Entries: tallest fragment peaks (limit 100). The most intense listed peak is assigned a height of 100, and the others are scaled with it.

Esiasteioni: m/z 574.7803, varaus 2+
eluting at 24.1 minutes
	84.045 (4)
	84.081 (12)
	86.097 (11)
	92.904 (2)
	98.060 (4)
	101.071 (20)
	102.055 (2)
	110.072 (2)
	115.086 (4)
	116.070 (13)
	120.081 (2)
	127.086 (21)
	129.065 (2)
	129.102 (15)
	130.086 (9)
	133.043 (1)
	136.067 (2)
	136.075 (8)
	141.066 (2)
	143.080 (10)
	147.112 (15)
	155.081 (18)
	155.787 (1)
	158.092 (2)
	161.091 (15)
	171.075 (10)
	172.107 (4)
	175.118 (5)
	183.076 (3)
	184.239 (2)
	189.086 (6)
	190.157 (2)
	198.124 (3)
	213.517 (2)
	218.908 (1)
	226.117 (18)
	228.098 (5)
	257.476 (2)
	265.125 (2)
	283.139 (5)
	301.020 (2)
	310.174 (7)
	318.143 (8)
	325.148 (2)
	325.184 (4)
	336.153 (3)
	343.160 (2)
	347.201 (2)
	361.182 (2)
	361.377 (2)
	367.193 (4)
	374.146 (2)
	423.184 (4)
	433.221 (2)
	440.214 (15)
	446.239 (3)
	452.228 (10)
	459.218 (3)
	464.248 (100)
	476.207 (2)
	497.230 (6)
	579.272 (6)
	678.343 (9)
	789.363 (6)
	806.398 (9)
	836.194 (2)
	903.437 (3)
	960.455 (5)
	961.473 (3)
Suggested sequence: STGPQVDPGYK
Confidence in the match: 0.99
Other candidates: none
Formula: C50H77N13O18 | Share of listed intensity explained: 74% | Bond coverage: 9 of 10 | Measured neutral mass: 1147.546 Da | Stretches of unproven order: S1-T2
Fragment annotation: 147.112 [y1], 310.174 [y2], 367.193 [y3], 464.248 [y4], 579.272 [y5], 678.343 [y6], 806.398 [y7], 452.228 [y8++], 189.086 [b2], 343.160 [b4], 129.102 [y1-H2O], 130.086 [y1-NH3], 446.239 [y4-H2O], 171.075 [b2-H2O], 228.098 [b3-H2O], 325.148 [b4-H2O], 161.091 [a2], 127.086 [int. GP-CO], 155.081 [int. GP], 198.124 [int. PQ-CO], 226.117 [int. PQ], 283.139 [int. GPQ], 318.143 [int. PGY], 325.184 [int. PQV], 440.214 [int. PQVD], 84.045 [immonium Q-NH3], 84.081 [immonium K-NH3], 101.071 [immonium Q], 136.075 [immonium Y]

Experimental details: The specimen is from Nitrospira moscoviensis. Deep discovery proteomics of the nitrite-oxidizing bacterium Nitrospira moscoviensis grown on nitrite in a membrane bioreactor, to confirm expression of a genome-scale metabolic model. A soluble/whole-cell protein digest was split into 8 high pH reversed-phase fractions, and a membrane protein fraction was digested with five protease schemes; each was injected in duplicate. Proteolysis was carried out with trypsin. The spectra were recorded on Q Exactive.